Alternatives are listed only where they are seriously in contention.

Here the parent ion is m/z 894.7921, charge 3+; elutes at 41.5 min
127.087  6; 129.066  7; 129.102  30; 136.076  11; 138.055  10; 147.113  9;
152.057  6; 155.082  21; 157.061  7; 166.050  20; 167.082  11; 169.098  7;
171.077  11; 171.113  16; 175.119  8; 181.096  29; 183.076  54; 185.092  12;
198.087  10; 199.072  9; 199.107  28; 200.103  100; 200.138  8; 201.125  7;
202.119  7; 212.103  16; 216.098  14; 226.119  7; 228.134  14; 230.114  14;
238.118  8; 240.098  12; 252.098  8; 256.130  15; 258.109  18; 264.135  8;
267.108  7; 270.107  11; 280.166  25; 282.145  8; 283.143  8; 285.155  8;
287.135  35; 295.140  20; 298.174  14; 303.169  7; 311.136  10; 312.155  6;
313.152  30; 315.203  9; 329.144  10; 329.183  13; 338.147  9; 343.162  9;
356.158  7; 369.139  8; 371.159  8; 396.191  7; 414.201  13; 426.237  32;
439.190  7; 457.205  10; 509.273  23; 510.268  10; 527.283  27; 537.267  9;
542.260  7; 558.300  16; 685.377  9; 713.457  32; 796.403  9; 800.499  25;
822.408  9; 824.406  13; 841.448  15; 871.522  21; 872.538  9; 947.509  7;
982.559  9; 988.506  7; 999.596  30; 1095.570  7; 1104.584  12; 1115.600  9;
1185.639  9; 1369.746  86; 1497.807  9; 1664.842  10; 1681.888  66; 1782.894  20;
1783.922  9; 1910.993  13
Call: AQSSTPTVQTPSQPSADQASPVRLTK
ID confidence: confident
PTMs: none | Chemical formula: C112H188N34O42 | Theoretical neutral mass: 2681.3620 Da | Error: -2.8 ppm | Backbone bonds with an ion: 10 of 25 | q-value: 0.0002 | From protein: Large ribosomal subunit protein bL21m (ALT_1947, A0AAN5YPG7) | Location: 55-80
Peak assignments:
129.10	y1-H2O
147.11	y1
167.08	int. PS-H2O
171.11	int. TP-CO
181.10	int. TP-H2O
183.08	b2-NH3
185.09	int. PS
198.09	int. QS-H2O
199.11	int. TP
200.10	b2
200.14	int. VQ-CO
201.13	int. TV
202.12	int. QT-CO
212.10	int. QT-H2O
216.10	int. QS
226.12	int. QP
228.13	int. VQ
230.11	int. QT
238.12	int. PSA-H2O
256.13	int. PSA
270.11	b3-NH3
280.17	int. PTV-H2O
287.14	b3
295.14	int. PSQ-H2O
298.17	int. PTV
313.15	int. PSQ
329.18	int. TVQ
356.16	b4-H2O
414.20	int. QTPS
426.24	int. PTVQ
457.21	b5-H2O
527.28	int. PTVQT
685.38	y13++
800.50	y7
841.45	y16++
982.56	y9-NH3
999.60	y9
1095.57	y21-H2O++
1104.58	y21++
1369.75	y13
1497.81	y14
1681.89	y16
1910.99	y18

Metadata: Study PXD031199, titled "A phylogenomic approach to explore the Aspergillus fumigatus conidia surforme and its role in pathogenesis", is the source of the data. The protease used was trypsin. The instrument in this experiment was Q Exactive HF.